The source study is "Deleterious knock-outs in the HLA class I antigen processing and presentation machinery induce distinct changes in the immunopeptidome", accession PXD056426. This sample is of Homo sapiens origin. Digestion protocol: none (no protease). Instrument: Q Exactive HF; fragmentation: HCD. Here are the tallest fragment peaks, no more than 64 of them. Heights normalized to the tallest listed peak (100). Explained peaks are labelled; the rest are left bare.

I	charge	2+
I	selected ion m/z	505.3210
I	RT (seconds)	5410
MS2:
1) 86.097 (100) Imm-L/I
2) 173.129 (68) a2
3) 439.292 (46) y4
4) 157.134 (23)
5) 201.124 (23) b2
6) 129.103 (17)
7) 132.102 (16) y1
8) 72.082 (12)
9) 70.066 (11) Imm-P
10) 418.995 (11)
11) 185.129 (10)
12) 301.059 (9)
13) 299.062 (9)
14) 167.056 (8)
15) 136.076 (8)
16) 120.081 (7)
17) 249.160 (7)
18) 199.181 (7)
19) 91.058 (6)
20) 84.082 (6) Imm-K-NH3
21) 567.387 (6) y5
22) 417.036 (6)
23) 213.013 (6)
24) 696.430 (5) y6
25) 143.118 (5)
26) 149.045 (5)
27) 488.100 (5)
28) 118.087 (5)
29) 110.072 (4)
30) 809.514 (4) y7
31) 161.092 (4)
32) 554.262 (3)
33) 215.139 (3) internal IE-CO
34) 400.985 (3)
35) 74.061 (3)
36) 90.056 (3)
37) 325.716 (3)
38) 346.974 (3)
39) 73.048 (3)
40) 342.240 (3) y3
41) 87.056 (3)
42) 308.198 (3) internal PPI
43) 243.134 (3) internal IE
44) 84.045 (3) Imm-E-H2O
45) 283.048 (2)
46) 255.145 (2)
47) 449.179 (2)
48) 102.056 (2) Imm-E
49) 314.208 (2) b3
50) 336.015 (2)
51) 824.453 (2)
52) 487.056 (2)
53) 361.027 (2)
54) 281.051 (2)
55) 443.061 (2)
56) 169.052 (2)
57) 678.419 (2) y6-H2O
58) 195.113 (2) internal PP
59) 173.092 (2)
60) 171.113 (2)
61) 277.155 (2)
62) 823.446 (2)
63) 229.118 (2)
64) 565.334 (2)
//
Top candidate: SLIEKPPIL - 0.99
Modifications: none | Cleavages seen: 6 of 8 | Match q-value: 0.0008 | Protein match: Mediator of RNA polymerase II transcription subunit 19 (MED19, A0JLT2) | Protein's organism: Homo sapiens | Order not shown by the fragments: S1-L2, P7-I8